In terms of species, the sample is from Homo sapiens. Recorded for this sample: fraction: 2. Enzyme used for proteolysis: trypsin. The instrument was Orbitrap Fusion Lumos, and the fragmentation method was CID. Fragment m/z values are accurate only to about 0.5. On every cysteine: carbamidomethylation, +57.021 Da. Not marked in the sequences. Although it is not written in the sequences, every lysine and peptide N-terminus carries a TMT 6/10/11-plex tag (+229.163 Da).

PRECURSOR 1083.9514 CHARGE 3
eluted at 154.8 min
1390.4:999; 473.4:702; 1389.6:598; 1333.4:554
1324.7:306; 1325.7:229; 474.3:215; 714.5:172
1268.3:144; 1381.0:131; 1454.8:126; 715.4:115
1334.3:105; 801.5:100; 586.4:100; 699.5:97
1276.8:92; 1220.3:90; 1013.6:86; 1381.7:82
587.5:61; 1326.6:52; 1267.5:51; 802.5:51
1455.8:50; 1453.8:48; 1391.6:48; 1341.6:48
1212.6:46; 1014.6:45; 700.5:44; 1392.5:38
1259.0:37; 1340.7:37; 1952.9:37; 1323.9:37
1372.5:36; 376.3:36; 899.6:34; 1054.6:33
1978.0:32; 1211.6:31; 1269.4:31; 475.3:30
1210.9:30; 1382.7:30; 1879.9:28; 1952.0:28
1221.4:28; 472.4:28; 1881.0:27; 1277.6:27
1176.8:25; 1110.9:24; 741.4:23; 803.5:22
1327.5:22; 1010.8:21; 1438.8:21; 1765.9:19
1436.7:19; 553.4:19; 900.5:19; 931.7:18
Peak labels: 376.3 [y1], 473.4 [y2], 586.4 [y3], 699.5 [y4], 899.6 [y6], 1176.8 [y20²⁺], 1454.8 [y26²⁺], 714.5 [b5], 801.5 [b6], 1211.6 [b10], 1324.7 [b11], 1765.9 [b15], 1389.6 [b25²⁺], 1210.9 [b22-H2O²⁺], 1323.9 [b24-H2O²⁺], 1013.6 [b8 or y7], 474.3 [y2+i], 700.5 [y4+i], 802.5 [b6+i], 900.5 [y6+i], 1325.7 [b11+i]
Putative IDs:
1. LNSGISPDPTLPQESISASLNSLLLPK 0.99
PTMs: only the fixed ones | Formula: C139[13C]8H247N33[15N]2O46 | Calculated mass: 3248.8274 Da | Mass error: +1.5 ppm | Explained intensity: 47% | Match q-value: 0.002 | Protein: Flap endonuclease GEN homolog 1 (GEN1, Q17RS7) | Position in protein: 507-533 | Protein's organism: Homo sapiens